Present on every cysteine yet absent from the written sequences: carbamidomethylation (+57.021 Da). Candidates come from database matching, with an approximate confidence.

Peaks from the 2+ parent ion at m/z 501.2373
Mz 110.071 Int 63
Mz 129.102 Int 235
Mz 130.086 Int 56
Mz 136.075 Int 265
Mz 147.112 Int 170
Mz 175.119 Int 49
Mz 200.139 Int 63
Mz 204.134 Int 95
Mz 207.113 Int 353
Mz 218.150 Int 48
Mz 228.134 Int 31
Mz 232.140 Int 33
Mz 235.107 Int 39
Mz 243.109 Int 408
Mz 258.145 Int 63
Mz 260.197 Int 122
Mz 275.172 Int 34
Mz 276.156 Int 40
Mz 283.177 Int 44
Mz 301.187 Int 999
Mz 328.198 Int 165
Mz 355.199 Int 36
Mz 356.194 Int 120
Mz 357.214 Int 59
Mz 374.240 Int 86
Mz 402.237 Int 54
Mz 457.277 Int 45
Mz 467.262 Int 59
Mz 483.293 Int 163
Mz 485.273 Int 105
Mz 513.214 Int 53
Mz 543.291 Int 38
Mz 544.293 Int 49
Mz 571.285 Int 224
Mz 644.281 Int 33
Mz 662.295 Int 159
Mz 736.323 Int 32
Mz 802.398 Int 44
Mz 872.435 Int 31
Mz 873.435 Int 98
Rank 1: HKAEMEEK
Conf.: fairly high, 90%
PTMs: none | Precursor mass error: -4.7 ppm | Explained intensity: 14% | Source protein: Golgin subfamily B member 1 (GOLGB1, Q14789) | Location: 370-377 | Organism: Homo sapiens | Observed mass: 1000.460 Da
Ions assigned: 110.071 (imm. H), 129.102 (y1-H2O), 130.086 (y1-NH3), 147.112 (y1), 258.145 (y2-H2O), 276.156 (y2), 736.323 (y6)

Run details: The sample was prepared from Homo sapiens. Proteins were digested with trypsin. Recorded with HCD fragmentation (instrument: Orbitrap Fusion Lumos).